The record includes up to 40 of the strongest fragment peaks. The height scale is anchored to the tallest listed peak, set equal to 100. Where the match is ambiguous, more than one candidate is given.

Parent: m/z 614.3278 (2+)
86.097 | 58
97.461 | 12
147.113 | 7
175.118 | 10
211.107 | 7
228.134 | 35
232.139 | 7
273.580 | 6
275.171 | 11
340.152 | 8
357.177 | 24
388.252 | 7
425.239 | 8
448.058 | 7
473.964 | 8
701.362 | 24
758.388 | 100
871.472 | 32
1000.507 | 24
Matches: {"LNELGGQNGIGR": "firm, 99%"}
Theoretical neutral mass: 1226.6367 Da
Share of listed intensity explained: 83%
Bonds covered: 6 of 11
From protein: argininosuccinate synthase (CHLRE_09g416050v5, A8J506)
Organism: Chlamydomonas reinhardtii
Observed mass: 1226.641 Da
Peak labels: [(86.097, "imm(L/I)"), (175.118, "y1"), (211.107, "b2-NH3"), (228.134, "b2"), (232.139, "y2"), (340.152, "b3-NH3"), (357.177, "b3"), (701.362, "y7"), (758.388, "y8"), (871.472, "y9"), (1000.507, "y10")]

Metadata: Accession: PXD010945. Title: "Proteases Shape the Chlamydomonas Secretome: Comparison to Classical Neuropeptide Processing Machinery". The origin of the sample is Chlamydomonas reinhardtii. Conditions of this sample: material: soluble secretome of mating gametes; extract: SDS-PAGE gel slice, tryptic digest. Protease for the digest: trypsin. The mass spectrometer used for acquisition was Orbitrap Fusion.